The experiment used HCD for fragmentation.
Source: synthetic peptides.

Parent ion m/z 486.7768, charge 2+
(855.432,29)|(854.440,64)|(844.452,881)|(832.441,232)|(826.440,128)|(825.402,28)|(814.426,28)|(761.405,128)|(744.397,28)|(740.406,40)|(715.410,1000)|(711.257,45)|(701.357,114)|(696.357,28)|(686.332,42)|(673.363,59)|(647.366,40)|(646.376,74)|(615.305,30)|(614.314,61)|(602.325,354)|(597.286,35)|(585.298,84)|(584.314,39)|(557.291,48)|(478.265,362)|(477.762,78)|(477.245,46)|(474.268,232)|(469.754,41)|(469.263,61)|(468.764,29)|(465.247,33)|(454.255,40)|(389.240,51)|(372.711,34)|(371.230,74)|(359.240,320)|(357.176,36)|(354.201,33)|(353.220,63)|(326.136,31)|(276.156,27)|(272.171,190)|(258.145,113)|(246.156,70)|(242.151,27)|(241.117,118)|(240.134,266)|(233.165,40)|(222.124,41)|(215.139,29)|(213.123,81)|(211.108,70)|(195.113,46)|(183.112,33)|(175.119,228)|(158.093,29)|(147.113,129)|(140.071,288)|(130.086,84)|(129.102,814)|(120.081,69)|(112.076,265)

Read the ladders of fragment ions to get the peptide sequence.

The neutral mass of the precursor (m/z 486.7768, 2+) is 971.539 Da.

Stepping through the y ions from the C-terminus, beginning from water plus a proton (19.018):
y1 175.119: +156.101 = R
y2 246.156: +71.037 = A
y3 359.240: +113.084 = L/I
y4 474.268: +115.028 = D
y5 602.325: +128.057 = Q
y6 715.410: +113.085 = L/I
y7 844.452: +129.042 = E
Gap from the last y ion to MH+: 128.09 = K

b series, read from the N-terminus, beginning at a proton (1.007):
b2 258.145: +257.138 = a gap, perhaps E + K, or R + T
b3 371.230: +113.085 = L/I
b5 614.314: +243.084 = a gap, perhaps D + Q, or E + N, or G + W
End of the b ladder to MH+ - H2O: 340.22 = residues not identified by this step

For the matched peptide, KELQDIAR, the calculated mass is 971.540 Da. The steps do not tell L from I, so the letters chosen there are not shown by the ladders.

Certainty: 99%
What each peak is:
175.119: y1
246.156: y2
359.240: y3
474.268: y4
602.325: y5
715.410: y6
844.452: y7
258.145: b2
371.230: b3
614.314: b5
158.093: y1-17
584.314: y5-18
585.298: y5-17
826.440: y7-18
240.134: b2-18
241.117: b2-17
353.220: b3-18
354.201: b3-17
597.286: b5-17
478.265: p-17(2+)
242.151: int. LQ
357.176: int. LQD